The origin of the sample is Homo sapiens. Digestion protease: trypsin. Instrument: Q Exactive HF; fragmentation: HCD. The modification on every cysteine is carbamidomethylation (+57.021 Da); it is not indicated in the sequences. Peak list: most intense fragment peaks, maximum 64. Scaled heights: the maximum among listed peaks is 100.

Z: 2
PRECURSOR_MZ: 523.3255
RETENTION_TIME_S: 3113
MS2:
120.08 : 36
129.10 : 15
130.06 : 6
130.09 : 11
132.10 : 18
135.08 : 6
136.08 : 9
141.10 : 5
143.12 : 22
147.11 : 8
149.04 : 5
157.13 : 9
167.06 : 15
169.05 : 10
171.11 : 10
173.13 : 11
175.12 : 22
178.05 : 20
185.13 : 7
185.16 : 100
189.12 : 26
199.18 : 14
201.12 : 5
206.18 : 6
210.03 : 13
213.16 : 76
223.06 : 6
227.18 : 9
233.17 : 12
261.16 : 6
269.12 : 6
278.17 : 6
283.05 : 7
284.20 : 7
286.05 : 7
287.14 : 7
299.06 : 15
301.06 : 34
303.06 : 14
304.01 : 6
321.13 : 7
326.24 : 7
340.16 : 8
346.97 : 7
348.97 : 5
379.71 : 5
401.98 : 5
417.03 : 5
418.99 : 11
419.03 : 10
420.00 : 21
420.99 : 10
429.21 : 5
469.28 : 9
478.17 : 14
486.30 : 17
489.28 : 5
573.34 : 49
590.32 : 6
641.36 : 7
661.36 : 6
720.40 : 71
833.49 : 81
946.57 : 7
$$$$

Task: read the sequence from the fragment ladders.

The neutral mass is 1044.636 Da for the 2+ precursor at m/z 523.3255.

y series | from C-terminus | start H2O + H+ (19.018):
y1 175.12: +156.10 = R
y? 486.30: +311.18 = an unresolved gap
y? 573.34: +87.04 = S
y? 720.40: +147.06 = F
y? 833.49: +113.09 = L/I
y? 946.57: +113.08 = L/I
From the last y ion up to MH+: 99.07 = V

b series, read from the N-terminus, beginning at a proton (1.007):
b2 213.16: +212.15 = a gap that may be L/I + V (this step gives no order)
b3 326.24: +113.08 = L/I

That gives VLLFS[311.18 Da]R; these steps do not settle the rest. L = Leu or Ile.

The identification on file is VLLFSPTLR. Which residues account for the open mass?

311.18 = PTL (calculated 311.185)
Whole peptide: calculated 1044.633 Da, measured 1044.636.

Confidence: 99%
Assigned peaks:
  175.12 y1+
  486.30 y4+
  573.34 y5+
  720.40 y6+
  833.49 y7+
  946.57 y8+
  213.16 b2+
  326.24 b3+
  469.28 y4-NH3+
  278.17 y5-H2O++
  185.16 a2+
  199.18 internal LL-CO
  227.18 internal LL
  233.17 internal LF-CO
  261.16 internal LF
  120.08 Imm-F